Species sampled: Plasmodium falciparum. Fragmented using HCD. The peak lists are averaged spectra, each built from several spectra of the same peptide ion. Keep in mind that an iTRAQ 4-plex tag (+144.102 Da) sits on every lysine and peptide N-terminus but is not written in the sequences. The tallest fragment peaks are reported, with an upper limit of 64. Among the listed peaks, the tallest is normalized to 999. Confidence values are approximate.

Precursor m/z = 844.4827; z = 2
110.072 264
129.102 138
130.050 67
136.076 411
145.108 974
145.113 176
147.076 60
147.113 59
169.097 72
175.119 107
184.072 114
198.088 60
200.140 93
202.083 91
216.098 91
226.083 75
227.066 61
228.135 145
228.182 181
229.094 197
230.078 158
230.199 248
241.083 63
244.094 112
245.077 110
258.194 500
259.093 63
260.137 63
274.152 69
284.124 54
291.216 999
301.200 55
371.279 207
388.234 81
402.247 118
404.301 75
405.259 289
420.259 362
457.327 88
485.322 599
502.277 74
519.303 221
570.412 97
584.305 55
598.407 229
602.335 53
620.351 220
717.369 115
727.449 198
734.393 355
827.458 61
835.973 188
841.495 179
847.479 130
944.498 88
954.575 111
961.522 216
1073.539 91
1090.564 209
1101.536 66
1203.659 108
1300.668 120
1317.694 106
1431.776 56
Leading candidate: IINLENINTNNK - confident
Modifications: only the fixed ones | Calculated mass: 1686.9508 Da | Residues whose order the peaks leave open: none
Peak annotations: 291.22 -> y1; 145.11 -> intact tag; 485.32 -> b3; 258.19 -> b1; 734.39 -> y5; 405.26 -> y2; 230.20 -> a1; 598.41 -> b4; 519.30 -> y3; 620.35 -> y4; 961.52 -> y7; 1090.56 -> y8; 371.28 -> b2; 727.45 -> b5; 229.09 -> int. NN; 835.97 -> prec-NH3 2+; 841.50 -> b6; 228.14 -> int. IN; 847.48 -> y6; 1300.67 -> y10-NH3; 717.37 -> y5-NH3; 244.09 -> int. EN; 954.58 -> b7; 1203.66 -> y9; 1317.69 -> y10; 570.41 -> a4; 200.14 -> int. IN-CO; 216.10 -> int. NT; 1073.54 -> y8-NH3; 944.50 -> y7-NH3; 457.33 -> a3; 388.23 -> y2-NH3; 226.08 -> int. EN-H2O; 502.28 -> y3-NH3; 198.09 -> int. NT-H2O; 602.34 -> y4-H2O